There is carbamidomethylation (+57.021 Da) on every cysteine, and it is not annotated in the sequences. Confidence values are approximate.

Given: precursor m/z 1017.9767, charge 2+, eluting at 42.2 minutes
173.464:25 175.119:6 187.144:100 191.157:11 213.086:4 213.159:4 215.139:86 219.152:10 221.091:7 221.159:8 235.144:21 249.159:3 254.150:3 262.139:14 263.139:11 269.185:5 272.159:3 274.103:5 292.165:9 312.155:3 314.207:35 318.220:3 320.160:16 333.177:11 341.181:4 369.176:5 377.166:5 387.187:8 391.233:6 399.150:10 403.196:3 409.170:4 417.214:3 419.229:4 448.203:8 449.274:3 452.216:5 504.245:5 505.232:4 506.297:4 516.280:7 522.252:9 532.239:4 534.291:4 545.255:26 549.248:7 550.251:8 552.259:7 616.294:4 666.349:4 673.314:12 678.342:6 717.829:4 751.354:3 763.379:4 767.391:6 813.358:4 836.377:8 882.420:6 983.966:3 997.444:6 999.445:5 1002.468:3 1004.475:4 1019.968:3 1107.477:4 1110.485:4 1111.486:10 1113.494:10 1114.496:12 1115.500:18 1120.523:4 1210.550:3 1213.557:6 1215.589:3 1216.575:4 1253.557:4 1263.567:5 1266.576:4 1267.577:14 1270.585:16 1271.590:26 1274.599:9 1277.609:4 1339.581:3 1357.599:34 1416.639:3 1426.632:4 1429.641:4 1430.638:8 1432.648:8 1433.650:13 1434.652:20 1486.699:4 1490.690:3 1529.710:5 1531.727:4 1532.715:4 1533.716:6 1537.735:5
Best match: LGTDYKPFNYYGAPDADK (prob. 99%)
Mass error: +0.9 ppm; Share of listed intensity explained: 19%; Bonds covered: 12 of 17; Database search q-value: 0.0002; Measured neutral mass: 2033.939 Da
Peak assignments: 262.139 [y2 +DK], 333.177 [y3 +A], 448.203 [y4 +D], 545.255 [y5 +P], 616.294 [y6 +A], 673.314 [y7 +G], 836.377 [y8 +Y], 999.445 [y9 +Y], 1357.599 [y12 +PFN], 272.159 [b3 +LGT], 387.187 [b4 +D], 550.251 [b5 +Y], 678.342 [b6 +K], 1490.690 [b13], 1339.581 [y12-H2O], 254.150 [b3-H2O], 369.176 [b4-H2O], 532.239 [b5-H2O], 522.252 [a5]

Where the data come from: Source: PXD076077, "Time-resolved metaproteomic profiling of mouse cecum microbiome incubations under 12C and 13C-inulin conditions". The proteins were cleaved with trypsin. Fragment spectra were generated by HCD and measured on Orbitrap Fusion.